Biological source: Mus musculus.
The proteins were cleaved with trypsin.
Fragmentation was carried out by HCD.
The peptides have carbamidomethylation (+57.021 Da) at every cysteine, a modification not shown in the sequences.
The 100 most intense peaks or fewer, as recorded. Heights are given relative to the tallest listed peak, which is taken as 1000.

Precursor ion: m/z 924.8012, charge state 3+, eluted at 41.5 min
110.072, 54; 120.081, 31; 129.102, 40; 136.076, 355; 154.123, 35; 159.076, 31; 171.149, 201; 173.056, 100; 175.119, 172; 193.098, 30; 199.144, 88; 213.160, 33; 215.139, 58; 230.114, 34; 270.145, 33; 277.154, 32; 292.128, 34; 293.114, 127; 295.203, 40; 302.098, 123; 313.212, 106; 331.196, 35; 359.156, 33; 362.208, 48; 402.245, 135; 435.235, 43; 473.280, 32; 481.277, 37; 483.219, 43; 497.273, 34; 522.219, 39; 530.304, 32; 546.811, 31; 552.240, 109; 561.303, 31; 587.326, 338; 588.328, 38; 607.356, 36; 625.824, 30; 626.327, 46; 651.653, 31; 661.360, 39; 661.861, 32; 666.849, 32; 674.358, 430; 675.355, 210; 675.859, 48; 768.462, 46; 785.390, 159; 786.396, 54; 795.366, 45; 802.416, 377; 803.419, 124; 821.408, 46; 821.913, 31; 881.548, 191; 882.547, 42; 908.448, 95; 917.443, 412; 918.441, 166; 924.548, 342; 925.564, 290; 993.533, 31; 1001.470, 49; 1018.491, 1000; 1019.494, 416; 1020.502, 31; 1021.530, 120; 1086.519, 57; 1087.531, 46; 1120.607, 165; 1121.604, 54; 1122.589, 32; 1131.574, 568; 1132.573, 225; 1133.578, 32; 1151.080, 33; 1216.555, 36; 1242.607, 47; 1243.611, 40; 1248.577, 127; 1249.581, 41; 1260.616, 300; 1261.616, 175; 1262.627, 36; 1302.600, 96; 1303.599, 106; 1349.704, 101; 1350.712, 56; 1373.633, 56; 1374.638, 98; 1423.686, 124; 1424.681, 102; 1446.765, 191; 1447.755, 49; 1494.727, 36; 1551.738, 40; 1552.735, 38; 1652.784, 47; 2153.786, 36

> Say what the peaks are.
y1 175.119
y4 402.245
y5 473.280
y6 530.304
y7 587.326
y8 674.358
y9 802.416
y10 917.443
y11 1018.491
y12 1131.574
y13 1260.616
y14 1423.686
y15 1494.727
y16 1551.738
y17 1652.784
b1 173.056
b2 302.098
b4 552.240
b6 795.366
b7 908.448
b8 1021.530
b9 1120.607
b12 1349.704
b14++ 821.408
y9-NH3 785.390
y11-NH3 1001.470
y13-H2O 1242.607
b12-NH3++ 666.849
a8 993.533
int TG 159.076
int LV 213.160
int IT 215.139
int TGA 230.114
int GAY 292.128
int YE 293.114
immonium H 110.072
immonium Y 136.076
y7 iso1 588.328
y8 iso1 675.355
y9-NH3 iso1 786.396
y9 iso1 803.419
b14++ iso1 821.913
y10 iso1 918.441
y11 iso1 1019.494
y11 iso2 1020.502
b9 iso1 1121.604
y12 iso1 1132.573
y12 iso2 1133.578
y13-H2O iso1 1243.611
y13 iso1 1261.616
y13 iso2 1262.627
b12 iso1 1350.712
y14 iso1 1424.681
y16 iso1 1552.735

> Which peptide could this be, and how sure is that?
(carb)-EEIHKDLLVTGAYEITDQSGGAGGLR
Confidence in the match: probable, 90%
Alternatives: none in contention

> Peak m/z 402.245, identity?
At m/z 402.245 the ion is y4, which denotes the last 4 residues (GGLR), charge 1+.

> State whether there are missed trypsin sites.
Number missed: 1, directly after K5.

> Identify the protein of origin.
Transmembrane emp24 domain-containing protein 10 (Tmed10, Q9D1D4), residues 46 to 71; number of other genes with the same peptide: 1.